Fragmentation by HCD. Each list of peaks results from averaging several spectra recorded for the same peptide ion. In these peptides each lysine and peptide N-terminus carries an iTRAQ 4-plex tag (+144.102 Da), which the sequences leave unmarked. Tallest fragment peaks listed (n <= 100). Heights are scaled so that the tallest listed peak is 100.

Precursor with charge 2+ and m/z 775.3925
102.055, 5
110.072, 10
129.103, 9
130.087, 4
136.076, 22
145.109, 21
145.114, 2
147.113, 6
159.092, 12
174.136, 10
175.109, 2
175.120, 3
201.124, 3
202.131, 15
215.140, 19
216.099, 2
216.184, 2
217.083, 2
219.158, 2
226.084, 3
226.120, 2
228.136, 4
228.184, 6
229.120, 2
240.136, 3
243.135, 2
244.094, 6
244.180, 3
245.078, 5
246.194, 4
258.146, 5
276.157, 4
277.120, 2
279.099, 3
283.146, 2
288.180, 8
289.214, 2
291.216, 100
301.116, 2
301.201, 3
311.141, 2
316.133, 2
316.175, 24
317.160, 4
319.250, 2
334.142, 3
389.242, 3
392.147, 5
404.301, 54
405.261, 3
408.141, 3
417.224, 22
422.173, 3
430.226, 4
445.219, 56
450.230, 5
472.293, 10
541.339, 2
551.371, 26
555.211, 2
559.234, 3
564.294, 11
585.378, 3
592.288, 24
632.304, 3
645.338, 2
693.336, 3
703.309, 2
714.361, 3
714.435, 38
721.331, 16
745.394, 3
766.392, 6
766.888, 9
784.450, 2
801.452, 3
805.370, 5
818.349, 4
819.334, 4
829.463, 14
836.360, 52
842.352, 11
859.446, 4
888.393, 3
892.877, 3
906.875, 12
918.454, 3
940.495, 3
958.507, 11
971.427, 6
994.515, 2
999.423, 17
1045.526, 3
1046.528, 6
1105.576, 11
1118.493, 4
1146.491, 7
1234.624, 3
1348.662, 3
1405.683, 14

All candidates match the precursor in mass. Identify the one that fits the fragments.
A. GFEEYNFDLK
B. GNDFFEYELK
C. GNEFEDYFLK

Choice C, GNEFEDYFLK. The b and y ion matches total 5 for A, 7 for B and 17 for C.

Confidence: 99%
Explained peaks: {"y1": 291.216, "y2": 404.301, "y3": 551.371, "y4": 714.435, "y5": 829.463, "y6": 958.507, "y7": 1105.576, "y8": 1234.624, "y9": 1348.662, "b1": 202.131, "b2": 316.175, "b3": 445.219, "b4": 592.288, "b5": 721.331, "b6": 836.360, "b7": 999.423, "b8": 1146.491, "y6-H2O": 940.495, "b6-H2O": 818.349, "b6-NH3": 819.334, "a1": 174.136, "a2": 288.180, "a3": 417.224, "a4": 564.294, "a5": 693.336, "a7": 971.427, "a8": 1118.493, "p-H2O++": 766.392, "p-NH3++": 766.888, "int NE-CO": 216.099, "int ED-CO": 217.083, "int NE-H2O": 226.084, "int NE": 244.094, "int ED": 245.078, "int EF": 277.120, "int DY": 279.099, "int YF-CO": 283.146, "int YF": 311.141, "int FED": 392.147, "int EDY": 408.141, "int FEDY": 555.211, "immonium E": 102.055, "immonium Y": 136.076, "intact tag": 145.109}